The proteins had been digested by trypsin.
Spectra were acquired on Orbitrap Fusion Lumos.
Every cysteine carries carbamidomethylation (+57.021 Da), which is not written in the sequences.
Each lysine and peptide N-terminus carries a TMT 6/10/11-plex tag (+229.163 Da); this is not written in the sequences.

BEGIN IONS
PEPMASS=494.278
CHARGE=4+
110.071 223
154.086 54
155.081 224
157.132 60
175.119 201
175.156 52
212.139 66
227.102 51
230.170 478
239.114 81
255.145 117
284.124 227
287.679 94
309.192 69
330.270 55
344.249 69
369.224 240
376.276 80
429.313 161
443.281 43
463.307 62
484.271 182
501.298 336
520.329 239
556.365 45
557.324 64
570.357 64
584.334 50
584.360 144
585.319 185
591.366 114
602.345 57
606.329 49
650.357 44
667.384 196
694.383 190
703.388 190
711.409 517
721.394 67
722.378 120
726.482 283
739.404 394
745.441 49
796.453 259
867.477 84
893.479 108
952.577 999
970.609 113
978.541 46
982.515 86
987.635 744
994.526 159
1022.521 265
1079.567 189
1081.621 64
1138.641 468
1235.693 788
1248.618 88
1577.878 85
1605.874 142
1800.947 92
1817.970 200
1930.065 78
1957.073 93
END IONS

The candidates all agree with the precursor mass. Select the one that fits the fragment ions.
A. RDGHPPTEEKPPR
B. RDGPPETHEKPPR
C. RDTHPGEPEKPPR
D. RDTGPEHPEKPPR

Candidate C.

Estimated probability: 0.99
Fragment matches:
110.071: immonium H
155.081: int PG
175.119: y1
227.102: int EP
230.170: whole tag
239.114: int TH
255.145: y2-NH3
284.124: int PGE
369.224: y3
484.271: b2-NH3
501.298: b2
584.334: b3-H2O
584.360: int PEK
585.319: b3-NH3
602.345: b3
711.409: a4
721.394: b4-H2O
722.378: b4-NH3
726.482: y4
739.404: b4
867.477: int PGEPEK
893.479: b6
952.577: y6
994.526: a7
1022.521: b7
1081.621: y7
1138.641: y8
1235.693: y9
1248.618: b9
1577.878: a10
1605.874: b10